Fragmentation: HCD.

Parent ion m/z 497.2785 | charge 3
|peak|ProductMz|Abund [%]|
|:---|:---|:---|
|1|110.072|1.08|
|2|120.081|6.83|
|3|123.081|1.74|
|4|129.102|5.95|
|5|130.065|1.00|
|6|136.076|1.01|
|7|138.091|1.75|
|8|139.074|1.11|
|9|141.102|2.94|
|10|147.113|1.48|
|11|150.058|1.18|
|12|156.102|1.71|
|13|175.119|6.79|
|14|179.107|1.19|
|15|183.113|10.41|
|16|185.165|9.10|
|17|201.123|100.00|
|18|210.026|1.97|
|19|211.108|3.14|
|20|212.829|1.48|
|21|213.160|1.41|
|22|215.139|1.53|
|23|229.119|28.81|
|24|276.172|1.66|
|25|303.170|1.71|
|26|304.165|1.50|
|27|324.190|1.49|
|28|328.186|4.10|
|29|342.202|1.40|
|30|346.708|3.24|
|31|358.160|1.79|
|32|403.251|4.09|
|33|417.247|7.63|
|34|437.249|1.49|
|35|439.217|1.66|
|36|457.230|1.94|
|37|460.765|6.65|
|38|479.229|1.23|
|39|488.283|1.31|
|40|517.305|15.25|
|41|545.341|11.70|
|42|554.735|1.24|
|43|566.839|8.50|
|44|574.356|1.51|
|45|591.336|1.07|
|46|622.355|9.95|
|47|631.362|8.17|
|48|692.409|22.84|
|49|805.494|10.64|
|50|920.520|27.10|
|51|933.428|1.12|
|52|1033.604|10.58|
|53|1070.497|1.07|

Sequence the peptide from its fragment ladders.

Precursor m/z 497.2785, charge 3+, neutral mass 1488.814 Da.

y series, reading in from the C-terminus, initial value water plus a proton (19.018):
y1 175.119: +156.101 = R
y2 304.165: +129.046 = E
y3 417.247: +113.082 = L/I
y4 545.341: +128.094 = K
y5 692.409: +147.068 = F
y6 805.494: +113.085 = L/I
y7 920.520: +115.026 = D
y8 1033.604: +113.084 = L/I
From the last y ion to the intact peptide (MH+): 456.22 = a gap, left open

Stepping through the b ions from the N-terminus, beginning from a proton (1.007):
b2 229.119: +228.112 = a gap (could be D + L/I, or E + V, or M + P, in either order)
b3 358.160: +129.041 = E
b4 457.230: +99.070 = V

These singly charged ions give only part of the sequence: <228.112>EVLDLFKLER. Mass does not tell L from I, so L stands for either.

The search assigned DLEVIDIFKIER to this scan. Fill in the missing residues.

228.112 = DL (calculated 228.111)
The peptide's calculated mass is 1488.819 Da.

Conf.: confident, 99%
Fragment ions:
ion	m/z
imm F	120.081
y1	175.119
int. VI-CO	185.165
a2	201.123
b2-H2O	211.108
int. VI	213.160
b2	229.119
int. FK	276.172
y2	304.165
int. LEV-H2O	324.190
int. VID	328.186
int. LEV	342.202
y5^2	346.708
b3	358.160
y6^2	403.251
y3	417.247
b4-H2O	439.217
b4	457.230
y7^2	460.765
y8^2	517.305
y4	545.341
y9^2	566.839
y10-H2O^2	622.355
y10^2	631.362
y5	692.409
y6	805.494
y7	920.520
y8	1033.604